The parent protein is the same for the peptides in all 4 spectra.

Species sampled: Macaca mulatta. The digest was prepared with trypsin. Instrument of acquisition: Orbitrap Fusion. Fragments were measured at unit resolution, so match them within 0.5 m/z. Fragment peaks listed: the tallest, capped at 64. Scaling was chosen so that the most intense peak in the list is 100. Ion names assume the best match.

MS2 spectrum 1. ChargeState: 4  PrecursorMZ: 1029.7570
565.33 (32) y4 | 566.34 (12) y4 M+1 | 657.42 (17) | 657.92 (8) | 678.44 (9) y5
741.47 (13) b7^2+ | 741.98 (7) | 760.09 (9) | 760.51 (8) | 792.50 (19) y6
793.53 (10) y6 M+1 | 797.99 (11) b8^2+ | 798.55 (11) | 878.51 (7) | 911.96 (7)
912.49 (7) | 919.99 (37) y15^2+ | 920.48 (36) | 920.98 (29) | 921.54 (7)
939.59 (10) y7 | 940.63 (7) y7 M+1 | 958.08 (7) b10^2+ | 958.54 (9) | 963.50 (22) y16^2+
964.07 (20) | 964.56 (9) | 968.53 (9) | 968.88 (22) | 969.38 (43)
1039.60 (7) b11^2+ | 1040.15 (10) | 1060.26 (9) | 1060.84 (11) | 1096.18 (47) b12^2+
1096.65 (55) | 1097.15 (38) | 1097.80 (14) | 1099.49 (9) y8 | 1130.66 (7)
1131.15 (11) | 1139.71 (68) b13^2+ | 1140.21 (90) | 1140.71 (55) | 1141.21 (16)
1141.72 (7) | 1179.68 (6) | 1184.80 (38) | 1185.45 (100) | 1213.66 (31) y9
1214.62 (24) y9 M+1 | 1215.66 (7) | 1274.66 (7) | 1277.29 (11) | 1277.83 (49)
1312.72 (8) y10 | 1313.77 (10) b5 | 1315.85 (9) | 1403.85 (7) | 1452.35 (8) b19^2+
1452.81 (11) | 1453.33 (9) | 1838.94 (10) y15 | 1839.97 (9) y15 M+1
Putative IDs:
#1 [+304.2071]-K[+304.2071]FWQDPALC[+57.0215]C[+57.0215]YLSPGDEQVNC[+57.0215]FNINYLR	99%

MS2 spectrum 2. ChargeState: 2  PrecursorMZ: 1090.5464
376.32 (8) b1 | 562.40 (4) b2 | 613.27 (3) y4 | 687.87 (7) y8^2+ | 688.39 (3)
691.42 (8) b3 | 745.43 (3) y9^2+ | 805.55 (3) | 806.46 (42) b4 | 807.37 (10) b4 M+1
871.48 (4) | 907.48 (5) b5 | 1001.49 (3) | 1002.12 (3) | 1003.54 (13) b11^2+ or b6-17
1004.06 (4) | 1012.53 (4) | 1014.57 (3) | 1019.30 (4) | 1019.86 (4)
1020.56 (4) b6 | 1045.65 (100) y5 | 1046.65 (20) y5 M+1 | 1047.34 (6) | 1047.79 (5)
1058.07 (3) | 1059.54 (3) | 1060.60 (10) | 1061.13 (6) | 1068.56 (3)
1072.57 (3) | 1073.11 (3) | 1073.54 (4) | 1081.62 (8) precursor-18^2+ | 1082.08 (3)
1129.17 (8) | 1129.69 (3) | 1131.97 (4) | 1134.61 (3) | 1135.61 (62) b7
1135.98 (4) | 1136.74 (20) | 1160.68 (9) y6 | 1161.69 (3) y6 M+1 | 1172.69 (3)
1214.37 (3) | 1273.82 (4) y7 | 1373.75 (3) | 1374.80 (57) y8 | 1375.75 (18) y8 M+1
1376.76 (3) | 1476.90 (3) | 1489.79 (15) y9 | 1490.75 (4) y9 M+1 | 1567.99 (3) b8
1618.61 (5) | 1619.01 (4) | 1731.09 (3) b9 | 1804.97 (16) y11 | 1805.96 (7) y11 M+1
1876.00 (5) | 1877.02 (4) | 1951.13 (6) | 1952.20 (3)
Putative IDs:
#1 [+304.2071]-AWEDTLDK[+304.2071]YC[+57.0215]DR	99%

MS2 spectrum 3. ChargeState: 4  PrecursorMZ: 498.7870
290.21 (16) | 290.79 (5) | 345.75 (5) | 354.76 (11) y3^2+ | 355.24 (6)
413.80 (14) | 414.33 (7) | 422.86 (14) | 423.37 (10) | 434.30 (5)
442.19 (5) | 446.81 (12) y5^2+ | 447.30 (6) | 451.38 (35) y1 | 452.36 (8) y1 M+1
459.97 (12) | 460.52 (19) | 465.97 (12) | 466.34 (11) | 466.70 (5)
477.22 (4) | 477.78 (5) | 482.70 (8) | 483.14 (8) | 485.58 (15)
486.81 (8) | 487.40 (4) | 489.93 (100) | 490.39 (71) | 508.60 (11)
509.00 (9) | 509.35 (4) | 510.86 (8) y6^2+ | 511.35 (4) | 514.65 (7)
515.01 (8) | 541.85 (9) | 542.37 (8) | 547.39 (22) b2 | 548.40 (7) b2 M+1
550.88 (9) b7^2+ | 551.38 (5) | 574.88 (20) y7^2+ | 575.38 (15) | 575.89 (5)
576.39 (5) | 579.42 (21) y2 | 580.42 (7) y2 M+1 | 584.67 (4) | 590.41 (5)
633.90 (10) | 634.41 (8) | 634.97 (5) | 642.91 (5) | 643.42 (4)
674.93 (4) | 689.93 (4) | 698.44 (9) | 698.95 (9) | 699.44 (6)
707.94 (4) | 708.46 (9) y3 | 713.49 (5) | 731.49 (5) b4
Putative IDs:
#1 [+304.2071]-ELPSLQQPSEQK[+304.2071]	99%

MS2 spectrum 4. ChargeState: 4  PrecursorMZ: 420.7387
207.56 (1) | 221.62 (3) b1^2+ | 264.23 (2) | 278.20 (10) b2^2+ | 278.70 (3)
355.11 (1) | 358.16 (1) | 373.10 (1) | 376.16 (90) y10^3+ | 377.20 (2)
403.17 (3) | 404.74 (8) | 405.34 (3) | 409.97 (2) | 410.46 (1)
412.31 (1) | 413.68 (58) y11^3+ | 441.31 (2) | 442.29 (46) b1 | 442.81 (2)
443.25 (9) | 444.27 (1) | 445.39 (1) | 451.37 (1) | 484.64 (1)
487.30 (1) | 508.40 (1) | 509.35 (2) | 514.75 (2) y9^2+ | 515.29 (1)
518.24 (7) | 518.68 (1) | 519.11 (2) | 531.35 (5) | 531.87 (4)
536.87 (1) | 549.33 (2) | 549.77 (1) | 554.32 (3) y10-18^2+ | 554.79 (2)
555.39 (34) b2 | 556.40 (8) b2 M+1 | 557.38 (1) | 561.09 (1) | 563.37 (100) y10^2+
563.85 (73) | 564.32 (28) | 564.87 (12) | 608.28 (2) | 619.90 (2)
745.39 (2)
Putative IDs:
#1 [+304.2071]-HIPGLIHNM[+15.9949]TAR	90%

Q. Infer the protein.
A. Extracellular matrix protein 1 (ECM1, A0A5K1UPK1).

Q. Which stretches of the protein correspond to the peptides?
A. ELPSLQQPSEQK (143-154), AWEDTLDKYCDR (388-399), HIPGLIHNMTAR (464-475), KFWQDPALCCYLSPGDEQVNCFNINYLR (505-532).

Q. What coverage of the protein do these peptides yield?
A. That is 64 of 567 residues, so 11%.